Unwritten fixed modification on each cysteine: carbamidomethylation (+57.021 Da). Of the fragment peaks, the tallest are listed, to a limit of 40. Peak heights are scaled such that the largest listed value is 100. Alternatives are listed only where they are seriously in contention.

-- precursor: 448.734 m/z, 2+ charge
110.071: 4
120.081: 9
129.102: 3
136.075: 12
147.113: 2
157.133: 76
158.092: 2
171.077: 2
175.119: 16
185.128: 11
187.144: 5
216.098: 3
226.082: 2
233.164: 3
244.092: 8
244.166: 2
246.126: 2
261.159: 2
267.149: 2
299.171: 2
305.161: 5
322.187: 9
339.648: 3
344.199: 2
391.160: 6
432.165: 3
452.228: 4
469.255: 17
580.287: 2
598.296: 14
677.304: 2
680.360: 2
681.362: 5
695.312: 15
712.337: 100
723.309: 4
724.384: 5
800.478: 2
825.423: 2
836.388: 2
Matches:
1. AINEFFR (confident)
Modified residues: none
Explained intensity: 82%
Bonds covered: 6 of 6
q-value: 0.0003
Marked peaks:
175.119: y1
322.187: y2
469.255: y3
598.296: y4
712.337: y5
825.423: y6
185.128: b2
299.171: b3
158.092: y1-NH3
305.161: y2-NH3
452.228: y3-NH3
580.287: y4-H2O
695.312: y5-NH3
157.133: a2
216.098: int(NE-CO)
226.082: int(NE-H2O)
244.092: int(NE)
391.160: int(NEF)
120.081: immonium F

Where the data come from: In terms of species, the sample is from Homo sapiens. Recorded for this sample: material: retinal pigment epithelium, organelle-enriched fraction; clinical group: no AMD (Minnesota Grading System stage 1). Protein cleavage by trypsin. Source instrument: Orbitrap Fusion Lumos.